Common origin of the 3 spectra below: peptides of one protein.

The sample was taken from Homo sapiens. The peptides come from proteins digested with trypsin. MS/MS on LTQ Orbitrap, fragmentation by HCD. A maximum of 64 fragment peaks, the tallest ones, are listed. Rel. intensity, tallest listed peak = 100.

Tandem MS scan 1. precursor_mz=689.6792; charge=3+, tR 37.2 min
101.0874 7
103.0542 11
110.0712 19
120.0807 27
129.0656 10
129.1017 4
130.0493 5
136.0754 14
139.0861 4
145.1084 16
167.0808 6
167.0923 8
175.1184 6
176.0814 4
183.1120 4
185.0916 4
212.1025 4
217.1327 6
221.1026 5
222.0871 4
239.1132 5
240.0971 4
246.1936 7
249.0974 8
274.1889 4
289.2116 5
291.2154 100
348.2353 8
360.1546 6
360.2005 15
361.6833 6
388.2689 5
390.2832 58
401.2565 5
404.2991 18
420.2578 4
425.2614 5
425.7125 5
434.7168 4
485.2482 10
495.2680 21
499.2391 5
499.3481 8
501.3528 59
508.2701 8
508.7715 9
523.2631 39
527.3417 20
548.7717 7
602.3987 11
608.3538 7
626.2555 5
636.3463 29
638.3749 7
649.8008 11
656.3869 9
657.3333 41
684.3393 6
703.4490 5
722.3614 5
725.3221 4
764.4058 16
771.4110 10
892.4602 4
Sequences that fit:
* (itraq4)-SQYLQQC(cam)PFDEHVK(itraq4), 99%
Ion assignments:
- 110.0712: imm(H)
- 120.0807: imm(F)
- 136.0754: imm(Y)
- 145.1084: cleaved tag
- 274.1889: y1-NH3
- 291.2154: y1
- 360.1546: internal PFD
- 360.2005: b2
- 390.2832: y2
- 495.2680: a3
- 508.2701: y7++
- 508.7715: y7++ M+1
- 523.2631: b3
- 527.3417: y3
- 608.3538: a4
- 626.2555: internal PFDEH
- 636.3463: b4
- 638.3749: y4-H2O
- 656.3869: y4
- 725.3221: internal PFDEHV
- 764.4058: b5
- 771.4110: y5
- 892.4602: b6

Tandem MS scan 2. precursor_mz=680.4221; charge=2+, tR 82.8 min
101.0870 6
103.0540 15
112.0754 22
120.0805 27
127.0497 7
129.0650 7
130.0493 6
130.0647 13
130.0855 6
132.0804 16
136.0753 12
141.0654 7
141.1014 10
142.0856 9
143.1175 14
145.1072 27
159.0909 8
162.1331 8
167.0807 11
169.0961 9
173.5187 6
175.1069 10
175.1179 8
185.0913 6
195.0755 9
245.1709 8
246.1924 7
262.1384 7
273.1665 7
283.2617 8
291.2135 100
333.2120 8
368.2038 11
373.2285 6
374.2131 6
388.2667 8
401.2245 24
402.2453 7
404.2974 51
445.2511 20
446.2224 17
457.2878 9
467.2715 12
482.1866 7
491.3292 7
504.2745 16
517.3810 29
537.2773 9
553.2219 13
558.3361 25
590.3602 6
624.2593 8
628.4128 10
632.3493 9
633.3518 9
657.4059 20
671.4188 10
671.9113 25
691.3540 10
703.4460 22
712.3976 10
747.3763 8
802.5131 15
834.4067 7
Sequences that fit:
* (itraq4)-QTALVE(cam)LLK(itraq4), 90%
Ion assignments:
- 145.1072: cleaved tag
- 245.1709: a1
- 273.1665: b1
- 291.2135: y1
- 374.2131: b2
- 404.2974: y2
- 445.2511: b3
- 517.3810: y3
- 558.3361: b4
- 657.4059: b5
- 671.4188: precursor-H2O++
- 671.9113: precursor-NH3++
- 703.4460: y4
- 802.5131: y5

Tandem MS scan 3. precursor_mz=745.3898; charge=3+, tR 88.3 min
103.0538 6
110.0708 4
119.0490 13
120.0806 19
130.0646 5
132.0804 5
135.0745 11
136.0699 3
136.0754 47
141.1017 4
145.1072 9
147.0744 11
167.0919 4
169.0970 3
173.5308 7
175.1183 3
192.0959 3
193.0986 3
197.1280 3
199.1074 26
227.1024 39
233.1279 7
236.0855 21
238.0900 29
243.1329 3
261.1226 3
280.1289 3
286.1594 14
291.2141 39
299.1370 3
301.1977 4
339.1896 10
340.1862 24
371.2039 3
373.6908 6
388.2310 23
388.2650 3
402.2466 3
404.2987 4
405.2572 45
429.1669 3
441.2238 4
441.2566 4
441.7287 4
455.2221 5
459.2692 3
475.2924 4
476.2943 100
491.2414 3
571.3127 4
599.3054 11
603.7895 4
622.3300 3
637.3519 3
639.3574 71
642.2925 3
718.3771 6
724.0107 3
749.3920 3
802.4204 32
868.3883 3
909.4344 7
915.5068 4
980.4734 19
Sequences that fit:
* (itraq4)-H(cam)PYFYAPELLYYANK(itraq4), 90%
Ion assignments:
- 110.0708: imm(H)
- 120.0806: imm(F)
- 136.0754: imm(Y)
- 141.1017: internal AP-CO
- 169.0970: internal AP
- 199.1074: internal PE-CO
- 227.1024: internal PE
- 233.1279: internal PY-CO
- 243.1329: internal EL
- 261.1226: internal PY
- 291.2141: y1
- 339.1896: b1
- 340.1862: internal PEL
- 373.6908: b4++
- 388.2310: y2-NH3
- 405.2572: y2
- 455.2221: b5++
- 459.2692: y3-NH3
- 476.2943: y3
- 571.3127: a3
- 599.3054: b3
- 603.7895: b8++
- 622.3300: y4-NH3
- 639.3574: y4
- 642.2925: internal PYFYA
- 802.4204: y5
- 909.4344: b5
- 915.5068: y6
- 980.4734: b6

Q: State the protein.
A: Albumin (ALB, P02769, Bos taurus).

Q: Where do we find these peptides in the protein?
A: SQYLQQCPFDEHVK (52-65), HPYFYAPELLYYANK (169-183), QTALVELLK (549-557).

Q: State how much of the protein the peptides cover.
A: Coverage: 38 of 607 residues, 6%.